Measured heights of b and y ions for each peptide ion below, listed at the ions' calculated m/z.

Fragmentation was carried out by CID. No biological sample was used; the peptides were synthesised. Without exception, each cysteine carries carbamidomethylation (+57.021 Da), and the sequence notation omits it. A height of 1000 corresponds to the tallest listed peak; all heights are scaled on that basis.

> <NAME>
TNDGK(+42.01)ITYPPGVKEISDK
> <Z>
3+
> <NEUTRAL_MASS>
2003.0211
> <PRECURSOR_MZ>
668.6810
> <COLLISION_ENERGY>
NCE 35
mz & relative abundance & annotation \\
216.10 & 50 & b2 \\
296.15 & 10 & y5++ \\
331.12 & 40 & b3 \\
349.17 & 20 & y3 \\
388.15 & 20 & b4 \\
462.26 & 30 & y4 \\
468.23 & 20 & b8++ \\
486.77 & 60 & y9++ \\
516.75 & 10 & b9++ \\
535.30 & 1000 & y10++ \\
558.25 & 100 & b5 \\
565.28 & 20 & b10++ \\
591.30 & 30 & y5 \\
593.79 & 30 & b11++ \\
616.83 & 180 & y11++ \\
643.32 & 30 & b12++ \\
707.37 & 10 & b13++ \\
719.39 & 20 & y6 \\
723.90 & 740 & y13++ \\
771.89 & 10 & b14++ \\
772.38 & 40 & b7 \\
808.95 & 140 & y14++ \\
818.46 & 10 & y7 \\
828.44 & 70 & b15++ \\
837.46 & 380 & y15++ \\
871.95 & 30 & b16++ \\
875.48 & 10 & y8 \\
894.97 & 760 & y16++ \\
929.47 & 40 & b17++ \\
935.45 & 50 & b8 \\
951.99 & 30 & y17++ \\
972.54 & 50 & y9 \\
1069.59 & 80 & y10 \\
$$$$

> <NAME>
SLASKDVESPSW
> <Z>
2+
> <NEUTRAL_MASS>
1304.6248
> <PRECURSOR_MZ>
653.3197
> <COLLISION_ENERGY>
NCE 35
mz & relative abundance & annotation \\
201.12 & 30 & b2 \\
205.10 & 50 & y1 \\
272.16 & 30 & b3 \\
292.13 & 90 & y2 \\
359.19 & 20 & b4 \\
389.18 & 490 & y3 \\
476.21 & 810 & y4 \\
487.29 & 40 & b5 \\
507.76 & 20 & b10++ \\
551.27 & 70 & b11++ \\
553.26 & 70 & y10++ \\
602.31 & 30 & b6 \\
605.26 & 120 & y5 \\
609.80 & 20 & y11++ \\
701.38 & 240 & b7 \\
704.33 & 30 & y6 \\
819.35 & 70 & y7 \\
830.43 & 1000 & b8 \\
917.46 & 720 & b9 \\
947.45 & 40 & y8 \\
1014.51 & 30 & b10 \\
1034.48 & 90 & y9 \\
1101.54 & 200 & b11 \\
1105.52 & 160 & y10 \\
$$$$

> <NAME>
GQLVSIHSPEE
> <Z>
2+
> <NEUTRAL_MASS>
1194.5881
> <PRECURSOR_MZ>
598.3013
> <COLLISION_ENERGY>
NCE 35
mz & relative abundance & annotation \\
186.09 & 150 & b2 \\
277.10 & 70 & y2 \\
299.17 & 320 & b3 \\
356.17 & 20 & y6++ \\
368.21 & 30 & b7++ \\
374.16 & 140 & y3 \\
398.24 & 220 & b4 \\
399.69 & 50 & y7++ \\
411.73 & 20 & b8++ \\
449.22 & 20 & y8++ \\
461.19 & 170 & y4 \\
485.27 & 120 & b5 \\
505.76 & 100 & y9++ \\
524.77 & 500 & b10++ \\
711.33 & 170 & y6 \\
735.41 & 130 & b7 \\
798.36 & 1000 & y7 \\
822.45 & 130 & b8 \\
897.43 & 610 & y8 \\
919.50 & 100 & b9 \\
1010.52 & 390 & y9 \\
1048.54 & 350 & b10 \\
$$$$

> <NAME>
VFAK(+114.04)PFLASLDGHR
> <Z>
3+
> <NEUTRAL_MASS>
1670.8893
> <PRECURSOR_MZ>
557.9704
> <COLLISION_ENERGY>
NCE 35
mz & relative abundance & annotation \\
175.12 & 30 & y1 \\
185.10 & 20 & y3++ \\
247.14 & 170 & b2 \\
299.16 & 30 & y5++ \\
312.18 & 20 & y2 \\
318.18 & 50 & b3 \\
342.67 & 80 & y6++ \\
369.20 & 160 & y3 \\
378.19 & 70 & y7++ \\
434.74 & 30 & y8++ \\
459.27 & 40 & b7++ \\
484.23 & 250 & y4 \\
494.78 & 80 & b8++ \\
508.27 & 30 & y9++ \\
538.30 & 110 & b9++ \\
594.84 & 10 & b10++ \\
597.31 & 100 & y5 \\
652.36 & 30 & b11++ \\
657.37 & 50 & b5 \\
677.86 & 260 & y11++ \\
680.87 & 10 & b12++ \\
684.34 & 250 & y6 \\
713.38 & 1000 & y12++ \\
749.40 & 40 & b13++ \\
755.38 & 150 & y7 \\
786.92 & 120 & y13++ \\
804.44 & 20 & b6 \\
868.46 & 50 & y8 \\
917.52 & 30 & b7 \\
988.56 & 30 & b8 \\
1075.59 & 10 & b9 \\
1112.58 & 130 & y10 \\
$$$$

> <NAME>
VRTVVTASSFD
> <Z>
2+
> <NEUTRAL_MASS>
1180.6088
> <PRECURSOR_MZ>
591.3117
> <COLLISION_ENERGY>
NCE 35
mz & relative abundance & annotation \\
256.18 & 36 & b2 \\
281.11 & 491 & y2 \\
357.22 & 18 & b3 \\
364.23 & 36 & b7++ \\
368.15 & 200 & y3 \\
407.74 & 55 & b8++ \\
451.26 & 91 & b9++ \\
455.18 & 418 & y4 \\
456.29 & 255 & b4 \\
524.79 & 1000 & b10++ \\
526.21 & 291 & y5 \\
541.78 & 55 & y10++ \\
555.36 & 909 & b5 \\
627.26 & 563 & y6 \\
656.41 & 382 & b6 \\
726.33 & 182 & y7 \\
727.45 & 854 & b7 \\
814.48 & 618 & b8 \\
901.51 & 982 & b9 \\
926.45 & 73 & y9 \\
1048.58 & 55 & b10 \\
$$$$

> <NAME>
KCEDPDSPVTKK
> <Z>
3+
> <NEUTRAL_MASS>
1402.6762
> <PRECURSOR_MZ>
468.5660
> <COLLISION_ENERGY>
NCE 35
mz & relative abundance & annotation \\
147.11 & 10 & y1 \\
286.69 & 100 & y5++ \\
330.21 & 400 & y6++ \\
373.14 & 10 & b6++ \\
376.26 & 30 & y3 \\
416.66 & 40 & b7++ \\
418.18 & 20 & b3 \\
436.25 & 1000 & y8++ \\
475.32 & 40 & y4 \\
514.72 & 20 & b9++ \\
533.20 & 610 & b4 \\
572.38 & 110 & y5 \\
629.29 & 30 & b11++ \\
630.26 & 10 & b5 \\
638.30 & 200 & y11++ \\
659.41 & 70 & y6 \\
745.28 & 170 & b6 \\
774.44 & 10 & y7 \\
832.31 & 40 & b7 \\
$$$$